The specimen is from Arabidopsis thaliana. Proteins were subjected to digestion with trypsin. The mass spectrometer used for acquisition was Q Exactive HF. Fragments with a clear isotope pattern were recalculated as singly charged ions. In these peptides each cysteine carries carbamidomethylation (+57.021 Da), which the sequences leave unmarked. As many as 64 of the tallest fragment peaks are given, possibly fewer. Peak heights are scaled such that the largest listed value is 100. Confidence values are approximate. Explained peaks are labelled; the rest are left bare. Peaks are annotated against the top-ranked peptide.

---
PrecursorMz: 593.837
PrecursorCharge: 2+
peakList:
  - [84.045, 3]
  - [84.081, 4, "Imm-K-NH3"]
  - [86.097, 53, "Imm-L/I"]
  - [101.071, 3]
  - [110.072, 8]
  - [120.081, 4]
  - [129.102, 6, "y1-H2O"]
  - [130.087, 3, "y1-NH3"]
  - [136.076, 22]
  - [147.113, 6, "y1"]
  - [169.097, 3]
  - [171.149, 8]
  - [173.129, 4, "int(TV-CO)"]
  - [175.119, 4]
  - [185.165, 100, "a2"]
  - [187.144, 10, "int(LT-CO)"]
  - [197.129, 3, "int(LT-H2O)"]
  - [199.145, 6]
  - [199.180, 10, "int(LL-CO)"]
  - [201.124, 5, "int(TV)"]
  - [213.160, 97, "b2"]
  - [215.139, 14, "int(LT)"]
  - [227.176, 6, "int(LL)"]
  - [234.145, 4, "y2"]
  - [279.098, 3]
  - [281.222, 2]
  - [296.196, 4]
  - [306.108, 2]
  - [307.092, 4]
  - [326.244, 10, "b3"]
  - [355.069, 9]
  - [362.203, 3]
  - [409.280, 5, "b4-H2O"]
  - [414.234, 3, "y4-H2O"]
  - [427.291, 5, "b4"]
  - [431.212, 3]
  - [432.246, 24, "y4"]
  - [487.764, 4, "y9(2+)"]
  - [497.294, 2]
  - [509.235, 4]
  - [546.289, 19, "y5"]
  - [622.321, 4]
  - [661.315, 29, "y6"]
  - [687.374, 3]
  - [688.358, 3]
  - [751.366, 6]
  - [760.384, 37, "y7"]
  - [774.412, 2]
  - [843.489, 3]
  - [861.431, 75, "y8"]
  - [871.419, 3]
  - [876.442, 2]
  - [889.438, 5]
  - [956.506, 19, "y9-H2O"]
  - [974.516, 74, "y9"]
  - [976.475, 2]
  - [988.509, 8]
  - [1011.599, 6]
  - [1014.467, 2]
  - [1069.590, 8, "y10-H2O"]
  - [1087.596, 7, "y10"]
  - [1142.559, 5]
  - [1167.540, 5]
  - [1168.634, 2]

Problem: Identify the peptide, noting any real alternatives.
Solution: VLLTVDNPTSK (confidence 0.99)

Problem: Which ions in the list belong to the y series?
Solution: y1, y2, y4, y5, y6, y7, y8, y9 and y10.

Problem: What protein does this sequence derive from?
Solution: Patellin-3 (PATL3, Q56Z59), residues 467 to 477; number of other genes with the same peptide: 2.

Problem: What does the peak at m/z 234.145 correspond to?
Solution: m/z 234.145 represents y2, namely the last 2 residues (SK), charge 1+.